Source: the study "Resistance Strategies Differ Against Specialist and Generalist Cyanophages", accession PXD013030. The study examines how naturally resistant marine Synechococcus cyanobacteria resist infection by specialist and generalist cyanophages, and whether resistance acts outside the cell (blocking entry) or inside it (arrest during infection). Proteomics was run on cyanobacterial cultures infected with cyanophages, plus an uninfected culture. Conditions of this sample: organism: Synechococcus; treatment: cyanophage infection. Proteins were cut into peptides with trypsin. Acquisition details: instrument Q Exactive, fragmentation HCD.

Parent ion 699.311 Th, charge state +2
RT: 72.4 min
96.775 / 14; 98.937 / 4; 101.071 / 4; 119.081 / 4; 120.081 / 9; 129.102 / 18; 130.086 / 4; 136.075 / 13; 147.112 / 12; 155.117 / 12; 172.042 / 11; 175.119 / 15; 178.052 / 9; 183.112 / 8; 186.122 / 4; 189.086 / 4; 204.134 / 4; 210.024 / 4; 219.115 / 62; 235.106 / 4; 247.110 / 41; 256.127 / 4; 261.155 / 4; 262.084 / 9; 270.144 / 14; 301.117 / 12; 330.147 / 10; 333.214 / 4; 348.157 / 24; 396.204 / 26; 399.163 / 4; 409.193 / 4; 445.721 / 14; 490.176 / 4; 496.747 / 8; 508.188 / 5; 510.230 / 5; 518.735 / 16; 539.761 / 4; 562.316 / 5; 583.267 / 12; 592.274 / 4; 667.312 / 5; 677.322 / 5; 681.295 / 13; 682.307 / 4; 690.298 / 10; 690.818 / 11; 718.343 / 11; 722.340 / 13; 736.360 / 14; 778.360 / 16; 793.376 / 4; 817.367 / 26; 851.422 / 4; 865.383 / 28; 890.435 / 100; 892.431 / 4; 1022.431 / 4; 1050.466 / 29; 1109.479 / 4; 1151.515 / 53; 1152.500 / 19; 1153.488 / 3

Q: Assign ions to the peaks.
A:
- y(9), 890.435
- a(2), 219.115
- y(11), 1151.515
- b(2), 247.110
- y(10), 1050.466
- b(3), 348.157
- y(1)-H2O, 129.102
- y(9)²⁺, 445.721
- y(7), 722.340
- y(1), 147.112
- b(3)-H2O, 330.147
- precursor-H2O²⁺, 690.298
- internal TC[Carbamidomethyl], 262.084
- b(2)-CH4SO, 183.112
- precursor-CH4SO²⁺, 667.312
- b(4), 508.188
- y(6), 562.316
- b(4)-H2O, 490.176
- y(8), 793.376
- y(3), 333.214
- y(1)-NH3, 130.086

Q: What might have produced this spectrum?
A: {"M[Oxidation]VTC[Carbamidomethyl]PAC[Carbamidomethyl]GTASVK": "99%"}